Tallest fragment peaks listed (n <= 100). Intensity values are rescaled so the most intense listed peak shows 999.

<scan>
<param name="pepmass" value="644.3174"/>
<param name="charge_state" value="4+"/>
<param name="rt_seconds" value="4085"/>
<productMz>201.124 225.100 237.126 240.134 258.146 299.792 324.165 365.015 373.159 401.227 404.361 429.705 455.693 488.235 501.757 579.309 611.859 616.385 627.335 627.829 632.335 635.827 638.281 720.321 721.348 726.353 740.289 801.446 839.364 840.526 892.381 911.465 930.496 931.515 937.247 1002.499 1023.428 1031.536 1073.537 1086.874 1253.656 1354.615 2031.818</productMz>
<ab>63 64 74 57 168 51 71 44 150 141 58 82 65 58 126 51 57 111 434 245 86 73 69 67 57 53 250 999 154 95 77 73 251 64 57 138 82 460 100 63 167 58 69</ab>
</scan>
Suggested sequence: SHVEDGDVAGSPAVPPAEQDPMKLK
Conf.: 90%
Modifications: none
Calculated monoisotopic mass: 2573.2432 Da
Error: -1.0 ppm
Bond coverage: 7 of 24
Protein match: Ribosome-binding protein 1 (Rrbp1, Q99PL5)
Species: Mus musculus
Residues the ladder does not order: S1-H2, E4-D7, G10-V14, P15-D20, P21-K25
Peak assignments:
225.10 → b2
324.17 → b3
455.69 → b9²⁺
579.31 → y17³⁺
616.39 → y5
627.34 → y11²⁺
638.28 → int(PPAEQD)
740.29 → b7
839.36 → b8
892.38 → b9-H2O
1253.66 → y11
Likely co-fragmented peptide: TGVTEPTSDILR (2+), giving b3 258.15, b5 488.24, y7 801.45, y8 930.50, y9 1031.54

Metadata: Taxon: Mus musculus. Digestion protease: trypsin. Mass spectrometer: Orbitrap Exploris 480. Fragmentation method: HCD.